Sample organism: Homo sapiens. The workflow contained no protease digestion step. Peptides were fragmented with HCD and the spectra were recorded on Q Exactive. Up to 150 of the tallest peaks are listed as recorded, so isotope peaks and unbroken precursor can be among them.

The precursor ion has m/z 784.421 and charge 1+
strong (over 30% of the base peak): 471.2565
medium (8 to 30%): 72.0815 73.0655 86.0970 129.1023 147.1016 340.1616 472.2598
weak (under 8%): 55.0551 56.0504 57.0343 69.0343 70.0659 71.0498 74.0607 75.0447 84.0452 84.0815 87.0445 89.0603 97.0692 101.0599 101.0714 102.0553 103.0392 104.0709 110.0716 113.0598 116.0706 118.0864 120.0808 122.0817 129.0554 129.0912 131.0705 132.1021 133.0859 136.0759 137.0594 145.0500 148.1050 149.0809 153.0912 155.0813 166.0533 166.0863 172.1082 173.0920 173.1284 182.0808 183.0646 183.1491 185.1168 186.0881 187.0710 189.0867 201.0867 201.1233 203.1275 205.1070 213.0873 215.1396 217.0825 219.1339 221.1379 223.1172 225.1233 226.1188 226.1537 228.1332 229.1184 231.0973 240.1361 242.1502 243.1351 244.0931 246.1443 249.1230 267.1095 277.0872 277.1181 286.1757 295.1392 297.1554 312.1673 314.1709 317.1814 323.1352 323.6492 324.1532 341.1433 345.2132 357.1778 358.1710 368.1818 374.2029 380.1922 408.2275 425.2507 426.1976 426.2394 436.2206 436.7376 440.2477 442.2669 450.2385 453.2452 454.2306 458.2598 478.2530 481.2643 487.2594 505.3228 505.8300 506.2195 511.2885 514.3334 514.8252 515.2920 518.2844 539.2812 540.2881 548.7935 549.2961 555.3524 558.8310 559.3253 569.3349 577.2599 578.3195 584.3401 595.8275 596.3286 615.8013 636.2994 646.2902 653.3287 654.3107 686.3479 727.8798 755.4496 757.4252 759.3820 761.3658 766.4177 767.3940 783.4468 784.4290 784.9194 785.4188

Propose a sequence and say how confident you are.
1. AEIPGANL (0.99)

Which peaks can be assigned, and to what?
132.1021  y1
246.1443  y2
317.1814  y3
374.2029  y4
471.2565  y5
584.3401  y6
201.0867  b2
314.1709  b3
539.2812  b6
653.3287  b7
228.1332  y2-H2O
357.1778  y4-NH3
454.2306  y5-NH3
450.2385  b5-H2O
636.2994  b7-NH3
173.0920  a2
286.1757  a3
511.2885  a6
767.3940  p-NH3
155.0813  internal PG
186.0881  internal AN
215.1396  internal EI-CO
225.1233  internal EI-H2O
226.1188  internal PGA
243.1351  internal EI
340.1616  internal PGAN
70.0659  immonium P
84.0452  immonium E-H2O
86.0970  immonium L/I
102.0553  immonium E
472.2598  y5 isotope
540.2881  b6 isotope

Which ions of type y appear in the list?
y1, y2, y3, y4, y5 and y6.

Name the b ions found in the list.
b2, b3, b6 and b7.

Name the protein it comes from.
Transcription termination factor 2 (TTF2, Q9UNY4), residues 710 to 717.

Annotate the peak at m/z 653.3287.
That's b7 at m/z 653.3287, in other words the first 7 residues (AEIPGAN), charge 1+.